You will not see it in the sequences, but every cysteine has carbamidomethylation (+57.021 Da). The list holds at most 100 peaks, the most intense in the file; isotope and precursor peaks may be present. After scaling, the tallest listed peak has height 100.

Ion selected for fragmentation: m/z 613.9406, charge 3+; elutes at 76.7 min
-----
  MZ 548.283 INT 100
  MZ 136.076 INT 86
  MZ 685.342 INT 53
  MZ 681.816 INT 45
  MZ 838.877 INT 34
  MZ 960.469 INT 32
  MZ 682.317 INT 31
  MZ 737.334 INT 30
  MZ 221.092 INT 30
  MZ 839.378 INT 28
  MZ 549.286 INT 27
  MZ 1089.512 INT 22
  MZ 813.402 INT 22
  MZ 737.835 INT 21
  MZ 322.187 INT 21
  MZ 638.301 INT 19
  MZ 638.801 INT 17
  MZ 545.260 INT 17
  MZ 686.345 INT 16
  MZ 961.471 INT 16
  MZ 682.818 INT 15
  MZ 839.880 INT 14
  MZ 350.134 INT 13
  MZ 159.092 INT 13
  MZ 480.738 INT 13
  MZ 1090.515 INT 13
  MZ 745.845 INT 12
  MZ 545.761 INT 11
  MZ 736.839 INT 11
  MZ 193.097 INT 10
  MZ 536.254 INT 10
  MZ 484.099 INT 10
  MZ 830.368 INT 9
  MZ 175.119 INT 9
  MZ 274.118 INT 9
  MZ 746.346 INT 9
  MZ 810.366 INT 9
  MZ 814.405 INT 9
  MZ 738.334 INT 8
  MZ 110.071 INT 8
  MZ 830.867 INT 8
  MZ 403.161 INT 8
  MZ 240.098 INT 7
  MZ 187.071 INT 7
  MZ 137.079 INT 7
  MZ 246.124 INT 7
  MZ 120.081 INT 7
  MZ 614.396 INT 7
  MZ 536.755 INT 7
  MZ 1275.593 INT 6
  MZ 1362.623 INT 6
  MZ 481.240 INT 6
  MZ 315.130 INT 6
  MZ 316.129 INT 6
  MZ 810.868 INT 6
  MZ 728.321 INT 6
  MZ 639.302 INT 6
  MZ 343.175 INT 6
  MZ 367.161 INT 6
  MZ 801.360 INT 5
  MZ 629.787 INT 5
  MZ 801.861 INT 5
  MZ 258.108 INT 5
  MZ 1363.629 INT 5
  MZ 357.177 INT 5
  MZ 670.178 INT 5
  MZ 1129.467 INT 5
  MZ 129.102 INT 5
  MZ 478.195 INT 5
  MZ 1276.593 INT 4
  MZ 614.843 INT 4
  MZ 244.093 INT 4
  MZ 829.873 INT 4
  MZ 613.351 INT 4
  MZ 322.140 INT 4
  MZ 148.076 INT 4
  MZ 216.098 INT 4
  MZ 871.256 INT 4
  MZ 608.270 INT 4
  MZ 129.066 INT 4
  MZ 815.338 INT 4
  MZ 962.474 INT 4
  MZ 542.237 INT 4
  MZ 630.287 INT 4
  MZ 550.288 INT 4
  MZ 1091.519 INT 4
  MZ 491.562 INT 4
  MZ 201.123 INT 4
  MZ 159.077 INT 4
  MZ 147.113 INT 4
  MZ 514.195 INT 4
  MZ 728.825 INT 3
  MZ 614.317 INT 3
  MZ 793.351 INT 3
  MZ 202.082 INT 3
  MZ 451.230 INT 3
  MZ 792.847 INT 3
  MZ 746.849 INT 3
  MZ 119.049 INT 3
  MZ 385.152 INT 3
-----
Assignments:
175.12: y1 +R
322.19: y2 +F
451.23: y3 +E
548.28: y4 +P
685.34: y5 +H
343.18: y5(2+)
813.40: y6 +Q
960.47: y7 +F
480.74: y7(2+)
1089.51: y8 +E
545.26: y8(2+)
1275.59: y9 +W
638.30: y9(2+)
1362.62: y10 +S
681.82: y10(2+)
745.85: y11(2+) +Q
810.37: y12(2+) +E
838.88: y13(2+) +G
221.09: b2 +YG
350.13: b3 +E
478.20: b4 +Q
536.25: y8-18(2+)
629.79: y9-17(2+)
736.84: y11-18(2+)
737.33: y11-17(2+)
801.36: y12-18(2+)
829.87: y13-18(2+)
830.37: y13-17(2+)
193.10: a2
322.14: a3
608.27: precursor-17(3+)
159.08: internal-GE-28
187.07: internal-GE
216.10: internal-QS
240.10: internal-EQ-18
246.12: internal-SW-28
258.11: internal-EQ
274.12: internal-SW
315.13: internal-GEQ
316.13: internal-WE
385.15: internal-SWE-18
403.16: internal-SWE
542.24: internal-EFQH
110.07: immonium H
120.08: immonium F
136.08: immonium Y
159.09: immonium W
137.08: immonium Y 13C
481.24: y7(2+) 13C
536.76: y8-18(2+) 13C
545.76: y8(2+) 13C
549.29: y4 13C
550.29: y4 13C2
630.29: y9-17(2+) 13C
638.80: y9(2+) 13C
639.30: y9(2+) 13C2
682.32: y10(2+) 13C
682.82: y10(2+) 13C2
686.35: y5 13C
737.84: y11-17(2+) 13C
738.33: y11-17(2+) 13C2
746.35: y11(2+) 13C
746.85: y11(2+) 13C2
801.86: y12-18(2+) 13C
810.87: y12(2+) 13C
814.41: y6 13C
830.87: y13-17(2+) 13C
839.38: y13(2+) 13C
839.88: y13(2+) 13C2
961.47: y7 13C
962.47: y7 13C2
1090.52: y8 13C
1091.52: y8 13C2
1276.59: y9 13C
1363.63: y10 13C
Match: YGEQSWEFQHPEFR, 99%
Formula: C85H110N22O25; Bonds covered: 13 of 13; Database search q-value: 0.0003; Protein: Transcription factor SKN7 (SKN7, P38889)

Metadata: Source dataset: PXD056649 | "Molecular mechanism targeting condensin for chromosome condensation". Species: Saccharomyces cerevisiae. The sample: material: recombinant full-length Sgo1 with condensin holo-complex; treatment: BS3 crosslinking; extract: gel band, GluC then trypsin digest. Protease: trypsin. Instrument of acquisition: Orbitrap Fusion Lumos.